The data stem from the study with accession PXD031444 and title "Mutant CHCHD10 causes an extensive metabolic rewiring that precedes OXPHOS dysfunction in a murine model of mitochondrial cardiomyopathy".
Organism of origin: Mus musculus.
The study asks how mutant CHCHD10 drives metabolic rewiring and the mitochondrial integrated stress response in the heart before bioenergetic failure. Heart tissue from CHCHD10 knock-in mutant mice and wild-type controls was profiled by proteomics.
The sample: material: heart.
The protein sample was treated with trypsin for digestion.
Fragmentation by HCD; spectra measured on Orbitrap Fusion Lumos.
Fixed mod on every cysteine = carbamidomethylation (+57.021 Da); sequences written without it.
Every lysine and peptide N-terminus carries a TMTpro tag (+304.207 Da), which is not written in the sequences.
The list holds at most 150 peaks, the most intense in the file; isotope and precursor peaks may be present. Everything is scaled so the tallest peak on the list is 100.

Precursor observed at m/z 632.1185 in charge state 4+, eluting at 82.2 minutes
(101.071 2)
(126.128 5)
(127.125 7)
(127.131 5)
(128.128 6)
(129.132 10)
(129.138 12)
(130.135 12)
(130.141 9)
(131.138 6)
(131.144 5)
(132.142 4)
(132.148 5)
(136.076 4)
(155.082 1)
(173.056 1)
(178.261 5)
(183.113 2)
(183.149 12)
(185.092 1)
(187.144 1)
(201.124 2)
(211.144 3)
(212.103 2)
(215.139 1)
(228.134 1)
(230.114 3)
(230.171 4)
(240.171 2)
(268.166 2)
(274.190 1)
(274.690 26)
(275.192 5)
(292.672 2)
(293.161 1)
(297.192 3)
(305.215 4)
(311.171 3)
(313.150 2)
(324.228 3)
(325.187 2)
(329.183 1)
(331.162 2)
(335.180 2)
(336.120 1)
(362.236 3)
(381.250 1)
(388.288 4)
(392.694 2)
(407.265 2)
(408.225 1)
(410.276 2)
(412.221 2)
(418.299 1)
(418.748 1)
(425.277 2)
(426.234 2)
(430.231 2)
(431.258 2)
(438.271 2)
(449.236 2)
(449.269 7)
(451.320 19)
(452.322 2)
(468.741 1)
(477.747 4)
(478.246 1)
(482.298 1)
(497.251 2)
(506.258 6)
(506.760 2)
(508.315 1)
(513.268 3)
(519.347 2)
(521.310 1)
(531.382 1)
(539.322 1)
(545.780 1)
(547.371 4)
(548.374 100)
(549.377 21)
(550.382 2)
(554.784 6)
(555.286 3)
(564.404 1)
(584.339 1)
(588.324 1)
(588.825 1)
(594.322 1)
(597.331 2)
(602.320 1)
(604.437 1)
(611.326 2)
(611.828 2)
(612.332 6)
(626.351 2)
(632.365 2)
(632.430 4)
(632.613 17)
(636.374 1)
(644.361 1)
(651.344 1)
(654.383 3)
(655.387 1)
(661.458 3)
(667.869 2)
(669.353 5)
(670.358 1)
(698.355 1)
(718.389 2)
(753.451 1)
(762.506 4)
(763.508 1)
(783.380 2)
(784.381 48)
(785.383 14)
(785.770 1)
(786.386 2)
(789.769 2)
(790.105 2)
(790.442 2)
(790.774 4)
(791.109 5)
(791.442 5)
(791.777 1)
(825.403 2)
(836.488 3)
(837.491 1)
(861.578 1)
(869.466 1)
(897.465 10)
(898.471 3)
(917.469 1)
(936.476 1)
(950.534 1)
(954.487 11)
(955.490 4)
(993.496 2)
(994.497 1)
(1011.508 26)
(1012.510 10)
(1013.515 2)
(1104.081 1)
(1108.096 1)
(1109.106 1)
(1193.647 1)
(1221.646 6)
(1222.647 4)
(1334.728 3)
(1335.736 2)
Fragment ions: 451.32: y_1+, 548.37: y_2+, 274.69: y_2++, 661.46: y_3+, 762.51: y_4+, 861.58: y_5+, 362.24: b_1+, 449.27: b_2+, 612.33: b_3+, 669.35: b_4+, 784.38: b_5+, 897.47: b_6+, 954.49: b_7+, 1011.51: b_8+, 1221.65: b_10+, 1334.73: b_11+, 431.26: b_2-H2O+, 594.32: b_3-H2O+, 651.34: b_4-H2O+, 936.48: b_7-H2O+, 993.50: b_8-H2O+, 584.34: a_3+, 869.47: a_6+, 1193.65: a_10+, 155.08: int GP, 173.06: int GD, 183.11: int VT-H2O, 183.15: int PI-CO, 187.14: int IT-CO, 201.12: int VT, 211.14: int PI, 212.10: int GGP, 215.14: int IT, 228.13: int QV, 230.11: int TQ, 268.17: int GPI, 311.17: int TQV-H2O, 313.15: int TTQ-H2O, 324.23: int PII, 325.19: int LGGP, 329.18: int TQV, 331.16: int TTQ, 336.12: int YGD, 381.25: int GPII, 425.28: int PIIT, 430.23: int TTQV, 654.38: int PIITTQ, 101.07: immonium Q, 136.08: immonium Y, 305.22: cleaved tag, 126.13: tag reporter, 127.13: tag reporter, 127.13: tag reporter, 128.13: tag reporter, 129.13: tag reporter, 129.14: tag reporter, 130.14: tag reporter, 130.14: tag reporter, 131.14: tag reporter, 131.14: tag reporter, 132.14: tag reporter, 132.15: tag reporter, 275.19: y_2++ iso1, 452.32: y_1+ iso1, 549.38: y_2+ iso1, 550.38: y_2+ iso2, 655.39: int PIITTQ iso1, 670.36: b_4+ iso1, 763.51: y_4+ iso1, 785.38: b_5+ iso1, 786.39: b_5+ iso2, 898.47: b_6+ iso1, 955.49: b_7+ iso1, 994.50: b_8-H2O+ iso1, 1012.51: b_8+ iso1, 1013.52: b_8+ iso2, 1222.65: b_10+ iso1, 1335.74: b_11+ iso1
Match: GSYGDLGGPIITTQVTIPK 99%
Mods: only the fixed ones
Monoisotopic mass: 2524.4398 Da
Precursor error: +2.0 ppm
Intensity explained: 76%
Protein: Heterogeneous nuclear ribonucleoprotein K (Hnrnpk, P61979)
Position in protein: 378-396
Measured neutral mass: 2524.445 Da